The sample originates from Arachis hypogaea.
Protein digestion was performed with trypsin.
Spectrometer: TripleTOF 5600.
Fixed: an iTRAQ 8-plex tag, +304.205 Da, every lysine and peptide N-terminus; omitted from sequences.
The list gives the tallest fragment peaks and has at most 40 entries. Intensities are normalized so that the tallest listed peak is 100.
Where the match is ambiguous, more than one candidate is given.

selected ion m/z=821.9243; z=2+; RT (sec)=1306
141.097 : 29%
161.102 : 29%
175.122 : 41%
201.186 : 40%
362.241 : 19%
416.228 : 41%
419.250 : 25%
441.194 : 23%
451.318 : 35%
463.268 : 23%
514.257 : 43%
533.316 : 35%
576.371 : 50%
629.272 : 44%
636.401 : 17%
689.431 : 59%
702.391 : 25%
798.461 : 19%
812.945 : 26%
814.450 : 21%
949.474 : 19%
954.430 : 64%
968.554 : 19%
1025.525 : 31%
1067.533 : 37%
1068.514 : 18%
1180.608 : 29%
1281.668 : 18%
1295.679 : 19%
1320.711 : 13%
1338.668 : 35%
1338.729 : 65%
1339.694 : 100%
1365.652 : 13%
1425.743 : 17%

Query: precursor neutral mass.
Multiplying (m/z − 1.00728) by 2 gives a neutral mass of 1641.834 Da.

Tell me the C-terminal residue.
That is arginine (R).

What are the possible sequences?
GTIIPLDDMAHR (almost certain)

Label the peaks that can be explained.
{"y8": 954.430, "b3": 576.371, "y5": 629.272, "y4": 514.257, "y1": 175.122, "y9": 1067.533, "y10": 1180.608, "precursor-18^2": 812.945, "b1": 362.241, "y11": 1281.668}

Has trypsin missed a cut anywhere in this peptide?
No site was missed.

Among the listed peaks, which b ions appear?
b1 and b3.

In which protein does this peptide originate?
Benzyl alcohol O-benzoyltransferase (Ahy_A08g040543, A0A445BZV8), residues 229 to 240 (not unique: other genes encoding it, 1).